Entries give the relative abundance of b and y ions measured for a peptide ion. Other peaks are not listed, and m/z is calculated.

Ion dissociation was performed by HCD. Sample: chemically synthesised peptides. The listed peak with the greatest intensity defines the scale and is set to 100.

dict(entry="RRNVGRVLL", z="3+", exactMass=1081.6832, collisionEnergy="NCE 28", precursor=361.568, ions=[(132.102,100,"y1"),(157.108,48,"b2 2+"),(214.130,51,"b3 2+"),(245.186,24,"y2"),(263.664,8,"b4 2+"),(292.175,5,"b5 2+"),(370.225,24,"b6 2+"),(419.760,7,"b7 2+"),(463.798,13,"y8 2+"),(476.302,7,"b8 2+"),(500.355,10,"y4"),(557.377,93,"y5"),(656.445,52,"y6"),(770.488,32,"y7")])

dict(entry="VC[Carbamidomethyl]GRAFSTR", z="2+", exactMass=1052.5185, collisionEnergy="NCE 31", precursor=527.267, ions=[(175.119,100,"y1"),(260.106,41,"b2"),(397.717,17,"y7 2+"),(473.229,12,"b4"),(477.732,15,"y8 2+"),(510.267,46,"y4"),(581.304,72,"y5"),(691.334,14,"b6"),(879.414,59,"b8")])

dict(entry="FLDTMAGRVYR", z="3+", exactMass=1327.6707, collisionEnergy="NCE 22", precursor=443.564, ions=[(175.119,1,"y1"),(261.160,8,"b2"),(325.690,1,"y5 2+"),(361.209,1,"y6 2+"),(376.187,2,"b3"),(426.729,2,"y7 2+"),(477.253,12,"y8 2+"),(534.766,100,"y9 2+"),(591.308,25,"y10 2+")])

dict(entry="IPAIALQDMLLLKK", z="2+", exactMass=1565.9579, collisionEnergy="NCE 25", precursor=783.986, ions=[(147.113,9,"y1"),(211.144,6,"b2"),(275.208,10,"y2"),(282.181,22,"b3"),(388.292,6,"y3"),(395.265,16,"b4"),(466.302,21,"b5"),(501.376,5,"y4"),(579.386,7,"b6"),(643.399,7,"y11 2+"),(678.918,10,"y12 2+"),(707.445,3,"b7"),(727.444,100,"y13 2+"),(745.500,12,"y6"),(822.472,9,"b8"),(860.527,10,"y7"),(953.512,3,"b9"),(988.586,17,"y8"),(1066.597,10,"b10"),(1101.670,20,"y9"),(1172.707,31,"y10"),(1179.681,14,"b11"),(1285.791,6,"y11"),(1292.765,9,"b12"),(1356.828,10,"y12")])

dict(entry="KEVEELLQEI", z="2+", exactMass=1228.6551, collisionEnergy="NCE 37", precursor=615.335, ions=[(132.102,48,"y1"),(258.145,11,"b2"),(261.145,4,"y2"),(357.213,15,"b3"),(389.203,3,"y3"),(485.266,6,"b8 2+"),(486.256,13,"b4"),(615.298,43,"b5"),(728.383,100,"b6"),(841.467,49,"b7"),(969.525,10,"b8"),(1098.568,4,"b9")])

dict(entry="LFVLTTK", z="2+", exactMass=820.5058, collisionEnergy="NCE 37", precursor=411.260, ions=[(147.113,69,"y1"),(248.160,92,"y2"),(261.160,31,"b2"),(349.208,100,"y3"),(360.228,11,"b3"),(462.292,51,"y4"),(561.361,47,"y5"),(708.429,17,"y6")])